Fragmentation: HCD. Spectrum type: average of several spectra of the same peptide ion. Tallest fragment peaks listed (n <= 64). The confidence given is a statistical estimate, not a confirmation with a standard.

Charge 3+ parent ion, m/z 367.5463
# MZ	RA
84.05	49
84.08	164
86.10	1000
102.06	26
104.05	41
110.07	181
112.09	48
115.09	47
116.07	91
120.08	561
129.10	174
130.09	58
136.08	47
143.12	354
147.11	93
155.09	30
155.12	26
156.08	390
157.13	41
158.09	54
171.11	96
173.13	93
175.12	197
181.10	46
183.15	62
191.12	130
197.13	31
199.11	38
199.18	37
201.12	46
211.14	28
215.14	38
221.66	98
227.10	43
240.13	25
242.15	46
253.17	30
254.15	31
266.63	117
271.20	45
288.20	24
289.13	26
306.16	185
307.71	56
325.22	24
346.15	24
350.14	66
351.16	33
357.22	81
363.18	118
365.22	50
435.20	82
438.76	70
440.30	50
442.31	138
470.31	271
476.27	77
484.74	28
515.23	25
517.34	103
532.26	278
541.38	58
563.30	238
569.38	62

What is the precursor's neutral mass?
Mass (neutral) 1099.617 Da, computed as (m/z − 1.00728) × 3.

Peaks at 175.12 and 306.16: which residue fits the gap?
The gap comes to 131.04. The residue that fits is methionine (M), residue mass 131.04.

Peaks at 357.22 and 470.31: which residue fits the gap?
Between the peaks lies a gap of 113.09, matching leucine or isoleucine (L/I), for which the residue mass is 113.08.

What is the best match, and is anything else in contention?
LRSIVPEMR
Confidence: very strong, 99%
Lower-ranked matches: n/a

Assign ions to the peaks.
Imm-E-H2O = 84.05 | Imm-L/I = 86.10 | Imm-E = 102.06 | Imm-M = 104.05 | Imm-R-NH3 = 112.09 | y1-NH3 = 158.09 | y1 = 175.12 | b2-NH3 = 253.17 | y4++ = 266.63 | y2-NH3 = 289.13 | y2 = 306.16 | b3 = 357.22 | y3 = 435.20 | a4 = 442.31 | b4 = 470.31 | y4-NH3 = 515.23 | y4 = 532.26 | a5 = 541.38 | b5 = 569.38

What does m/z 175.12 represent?
m/z 175.12: y1, the last residue (R), charge 1+.

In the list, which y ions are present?
y1, y2, y3 and y4.

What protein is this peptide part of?
UDP-N-acetylmuramate--L-alanine ligase (murC, P17952), residues 9 to 17.

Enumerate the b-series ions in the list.
b3, b4 and b5.